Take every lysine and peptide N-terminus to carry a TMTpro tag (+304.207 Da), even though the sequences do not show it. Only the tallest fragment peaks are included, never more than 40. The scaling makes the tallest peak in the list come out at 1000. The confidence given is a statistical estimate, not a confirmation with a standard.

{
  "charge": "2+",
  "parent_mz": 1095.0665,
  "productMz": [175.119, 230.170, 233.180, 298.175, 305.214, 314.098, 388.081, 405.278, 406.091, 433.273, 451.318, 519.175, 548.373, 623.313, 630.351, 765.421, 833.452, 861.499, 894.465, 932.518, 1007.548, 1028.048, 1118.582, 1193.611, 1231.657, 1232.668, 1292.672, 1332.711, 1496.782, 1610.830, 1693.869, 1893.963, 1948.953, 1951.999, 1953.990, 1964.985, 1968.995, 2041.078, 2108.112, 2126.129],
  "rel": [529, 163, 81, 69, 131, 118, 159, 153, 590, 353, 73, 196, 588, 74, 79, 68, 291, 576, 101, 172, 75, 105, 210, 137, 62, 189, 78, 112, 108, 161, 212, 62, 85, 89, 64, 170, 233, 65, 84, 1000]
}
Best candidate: QM(+15.99)NYTIGEVPISFVDR
Probability correct: 99%
Bond coverage: 8 of 15; From protein: Dolichol-phosphate mannosyltransferase subunit 1 (Dpm1, O70152); Species: Mus musculus; Neutral mass: 2188.118 Da; Order taken from the database: M2-Y4, G7-E8, P10-I11, S12-D15
Peak identities: 175.119 (y1), 298.175 (internal PIS), 305.214 (whole tag), 405.278 (a1), 433.273 (b1), 623.313 (y5), 630.351 (b3-64), 833.452 (y7), 894.465 (b5-64), 932.518 (y8), 1007.548 (b6-64), 1118.582 (y10), 1193.611 (b8-64), 1231.657 (y11), 1292.672 (b9-64), 1332.711 (y12)

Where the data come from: Taxon: Mus musculus. Digestion of the proteins employed trypsin. The measurements were made on Orbitrap Fusion Lumos.